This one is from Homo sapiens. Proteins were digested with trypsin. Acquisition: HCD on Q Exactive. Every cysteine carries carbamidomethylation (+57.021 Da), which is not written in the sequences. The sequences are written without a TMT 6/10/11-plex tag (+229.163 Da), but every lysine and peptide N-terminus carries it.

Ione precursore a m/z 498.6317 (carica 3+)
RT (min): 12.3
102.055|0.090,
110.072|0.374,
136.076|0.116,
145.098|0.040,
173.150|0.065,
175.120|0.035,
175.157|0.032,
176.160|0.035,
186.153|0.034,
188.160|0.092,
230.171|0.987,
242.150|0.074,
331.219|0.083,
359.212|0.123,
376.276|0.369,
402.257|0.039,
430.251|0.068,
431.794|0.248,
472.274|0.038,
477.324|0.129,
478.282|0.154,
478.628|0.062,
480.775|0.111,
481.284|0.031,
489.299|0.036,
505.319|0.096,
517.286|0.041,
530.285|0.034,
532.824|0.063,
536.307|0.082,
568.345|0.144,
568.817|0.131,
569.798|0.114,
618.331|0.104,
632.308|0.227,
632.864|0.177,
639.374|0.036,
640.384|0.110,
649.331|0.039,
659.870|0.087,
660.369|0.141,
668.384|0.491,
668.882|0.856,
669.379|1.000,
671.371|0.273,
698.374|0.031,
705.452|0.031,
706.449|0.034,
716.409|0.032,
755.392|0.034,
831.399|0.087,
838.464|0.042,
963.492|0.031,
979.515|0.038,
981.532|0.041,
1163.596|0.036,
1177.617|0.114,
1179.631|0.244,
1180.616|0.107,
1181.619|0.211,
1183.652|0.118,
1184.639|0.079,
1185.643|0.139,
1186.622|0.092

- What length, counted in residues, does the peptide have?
  7 residues long.

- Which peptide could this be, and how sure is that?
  {"EASDKEK": 0.99}

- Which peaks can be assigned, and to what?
  230.17 -> tag ion, 376.28 -> y1, 431.79 -> y3(2+), 632.31 -> b4, 568.35 -> y6(2+), 359.21 -> b1, 505.32 -> y2, 102.06 -> immonium E, 331.22 -> a1, 430.25 -> b2, 532.82 -> y5(2+), 517.29 -> b3, 402.26 -> a2, 489.30 -> y4(2+)